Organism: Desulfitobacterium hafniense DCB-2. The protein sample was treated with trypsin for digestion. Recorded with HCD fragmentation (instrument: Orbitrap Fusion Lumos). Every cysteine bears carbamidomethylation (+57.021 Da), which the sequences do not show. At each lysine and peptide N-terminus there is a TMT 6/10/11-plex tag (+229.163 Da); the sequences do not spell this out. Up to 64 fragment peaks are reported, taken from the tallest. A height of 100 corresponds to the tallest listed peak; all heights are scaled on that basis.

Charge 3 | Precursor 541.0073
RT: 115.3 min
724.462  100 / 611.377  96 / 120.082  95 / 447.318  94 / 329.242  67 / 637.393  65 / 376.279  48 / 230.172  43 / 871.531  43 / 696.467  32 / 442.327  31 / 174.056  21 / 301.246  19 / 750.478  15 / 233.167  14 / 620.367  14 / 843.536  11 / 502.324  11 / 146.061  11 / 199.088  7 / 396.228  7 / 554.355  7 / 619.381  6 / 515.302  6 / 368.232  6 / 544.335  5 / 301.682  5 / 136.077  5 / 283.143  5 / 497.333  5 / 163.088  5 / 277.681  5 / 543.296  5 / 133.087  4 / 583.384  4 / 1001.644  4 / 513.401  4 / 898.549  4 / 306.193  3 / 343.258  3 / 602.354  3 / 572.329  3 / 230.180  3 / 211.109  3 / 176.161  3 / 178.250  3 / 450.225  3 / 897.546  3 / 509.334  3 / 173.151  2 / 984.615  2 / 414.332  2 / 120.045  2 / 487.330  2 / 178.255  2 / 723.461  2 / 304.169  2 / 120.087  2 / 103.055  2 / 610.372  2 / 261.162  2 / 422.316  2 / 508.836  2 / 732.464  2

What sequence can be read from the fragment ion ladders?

The precursor m/z of 541.0073 at charge 3+ translates to a neutral mass of 1620.000 Da.

Starting from water plus a proton (19.018), the y series reads from the C-terminus:
y1 376.279: +357.261 = K(+229.16)
y2 447.318: +71.039 = A
y3 637.393: +190.075 = W(+3.99)
y4 750.478: +113.085 = L/I
y5 897.546: +147.068 = F
Taking the last y ion from MH+ leaves 723.46 = a gap, perhaps H + K(+229.16), after taking off the terminal +229.16

The b series is read from the N-terminus and starts from a proton (1.007):
b1 329.242: +328.235 = V with the terminal +229.16
b3 497.333: +168.091 = a gap, perhaps A + P
b4 554.355: +57.022 = G
b5 611.377: +57.022 = G
b6 724.462: +113.085 = L/I
b7 871.531: +147.069 = F
b8 984.615: +113.084 = L/I
Between the last b ion and the whole peptide (MH+ - H2O): 618.38 = unidentified residues

Reading, N- to C-terminus: V[gap 168.091]GGLFLW(+3.99)AK (unresolved stretches are given as masses). Each L may be isoleucine.

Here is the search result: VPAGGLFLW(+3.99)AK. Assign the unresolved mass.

PA accounts for the 168.091 gap (calc. 168.090).
Its calculated mass is 1619.980 Da, and the precursor gives 1620.000.

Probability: 90%
Peak annotations: F immonium (120.082) | tag ion (230.172) | LF-CO internal (233.167) | LF internal (261.162) | PAGG internal (283.143) | a1 (301.246) | LW(+3.99) internal (304.169) | b1 (329.242) | y1 (376.279) | PAGGL internal (396.228) | y2 (447.318) | b3 (497.333) | PAGGLF internal (543.296) | b4 (554.355) | a5 (583.384) | b5 (611.377) | y3-H2O (619.381) | y3-NH3 (620.367) | y3 (637.393) | a6 (696.467) | b6 (724.462) | y4-H2O (732.464) | y4 (750.478) | a7 (843.536) | b7 (871.531) | y5 (897.546) | b8 (984.615)